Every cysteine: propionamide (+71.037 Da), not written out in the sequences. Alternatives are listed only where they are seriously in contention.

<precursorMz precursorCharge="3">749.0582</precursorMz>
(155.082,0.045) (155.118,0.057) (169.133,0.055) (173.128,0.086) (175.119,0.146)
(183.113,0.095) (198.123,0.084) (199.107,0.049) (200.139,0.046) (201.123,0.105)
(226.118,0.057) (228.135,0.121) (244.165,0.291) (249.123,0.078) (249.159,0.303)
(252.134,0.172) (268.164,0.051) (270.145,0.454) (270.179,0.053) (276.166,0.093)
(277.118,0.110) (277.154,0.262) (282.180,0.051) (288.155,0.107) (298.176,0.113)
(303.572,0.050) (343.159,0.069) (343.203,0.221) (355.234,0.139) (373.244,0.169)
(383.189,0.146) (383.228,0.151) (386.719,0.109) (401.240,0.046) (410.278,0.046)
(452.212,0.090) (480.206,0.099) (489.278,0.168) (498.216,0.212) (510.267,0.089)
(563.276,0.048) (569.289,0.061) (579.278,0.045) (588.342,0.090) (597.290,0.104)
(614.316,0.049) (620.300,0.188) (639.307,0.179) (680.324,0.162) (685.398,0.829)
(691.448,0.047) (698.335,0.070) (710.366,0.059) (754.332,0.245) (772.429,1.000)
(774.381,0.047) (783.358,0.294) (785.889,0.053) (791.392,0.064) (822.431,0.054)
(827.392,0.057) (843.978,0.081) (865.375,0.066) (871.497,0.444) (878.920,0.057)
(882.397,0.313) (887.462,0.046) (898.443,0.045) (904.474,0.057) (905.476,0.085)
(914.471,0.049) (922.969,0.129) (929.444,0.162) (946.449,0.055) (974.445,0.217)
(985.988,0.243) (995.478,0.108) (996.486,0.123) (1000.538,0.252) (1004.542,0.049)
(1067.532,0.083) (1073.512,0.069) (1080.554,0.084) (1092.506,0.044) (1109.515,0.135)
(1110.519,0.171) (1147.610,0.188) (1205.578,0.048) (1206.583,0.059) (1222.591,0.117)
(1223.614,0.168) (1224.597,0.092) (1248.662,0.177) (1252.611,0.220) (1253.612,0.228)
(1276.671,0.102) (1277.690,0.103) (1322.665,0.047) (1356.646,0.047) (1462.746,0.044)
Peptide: LSSIPGLDDVTFEVSPVNVTR
How sure: 0.99
Mods: none; Formula: C99H161N25O34; Calculated monoisotopic mass: 2244.1638 Da; Precursor mass error: -4.9 ppm; Share of listed intensity explained: 44%; Backbone bonds with an ion: 15 of 20; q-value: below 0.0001; Source protein: WASH complex subunit 3 (WASHC3, Q05B58); Residues: 73-93; Precursor neutral mass: 2244.153 Da; Order not shown by the fragments: L1-S2, P5-D8, N18-V19
Peak assignments: a2 = 173.13, y1 = 175.12, b2-H2O = 183.11, b2 = 201.12, int. IPG = 268.16, b3-H2O = 270.15, y2 = 276.17, b3 = 288.16, int. SIP = 298.18, y6 2+ = 343.20, a4 = 373.24, int. PGLD = 383.19, b4-H2O = 383.23, y7 2+ = 386.72, b4 = 401.24, y4 = 489.28, int. PGLDD = 498.22, y5 = 588.34, int. PGLDDV = 597.29, y6 = 685.40, y7 = 772.43, y8 = 871.50, b9 = 898.44, y17 2+ = 922.97, y9 = 1000.54, b11-H2O = 1080.55, y10 = 1147.61, y11 = 1248.66, y13 = 1462.75

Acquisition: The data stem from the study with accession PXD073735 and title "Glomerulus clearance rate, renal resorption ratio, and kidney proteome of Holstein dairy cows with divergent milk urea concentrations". Source organism: Bos taurus. Recorded for this sample: strain: German Holstein; material: kidney cortex and medulla; medium: total mixed ration, 15% crude protein. The enzyme used for digestion was trypsin. Instrument = Q Exactive HF.